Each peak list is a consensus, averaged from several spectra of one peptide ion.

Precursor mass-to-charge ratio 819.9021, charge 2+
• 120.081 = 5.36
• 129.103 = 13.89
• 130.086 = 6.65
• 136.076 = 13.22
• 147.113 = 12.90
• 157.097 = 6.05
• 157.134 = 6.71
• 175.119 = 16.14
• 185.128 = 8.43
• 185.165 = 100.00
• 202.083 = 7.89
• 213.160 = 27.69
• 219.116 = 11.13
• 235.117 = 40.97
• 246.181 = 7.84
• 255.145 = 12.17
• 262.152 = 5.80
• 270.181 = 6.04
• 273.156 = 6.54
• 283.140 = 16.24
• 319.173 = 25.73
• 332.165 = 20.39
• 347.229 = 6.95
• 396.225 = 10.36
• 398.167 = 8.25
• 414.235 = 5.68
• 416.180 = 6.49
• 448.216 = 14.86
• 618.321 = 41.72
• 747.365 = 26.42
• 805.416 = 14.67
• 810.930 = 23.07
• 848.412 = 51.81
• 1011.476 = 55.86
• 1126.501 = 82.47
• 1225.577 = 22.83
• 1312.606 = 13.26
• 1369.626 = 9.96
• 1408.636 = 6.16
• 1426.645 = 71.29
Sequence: LVGGSVDYTEGLEGSR [firm, 99%]
Formula: C69H111N19O27
Theoretical neutral mass: 1637.7897 Da
Intensity explained: 75%
Organism: Escherichia coli
Order not fixed by the main ion series: L1-V2, G11-L12
Matched peaks: y1 175.119 | y2 262.152 | y3 319.173 | y4 448.216 | y6 618.321 | y7 747.365 | y8 848.412 | y9 1011.476 | y10 1126.501 | y11 1225.577 | y12 1312.606 | y13 1369.626 | y14 1426.645 | b2 213.160 | b3 270.181 | b5 414.235 | y14-H2O 1408.636 | b5-H2O 396.225 | a2 185.165 | VG-CO internal 129.103 | VG internal 157.097 | GGS internal 202.083 | Y immonium 136.076

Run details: This one is from Escherichia coli. Fragmentation mode: HCD.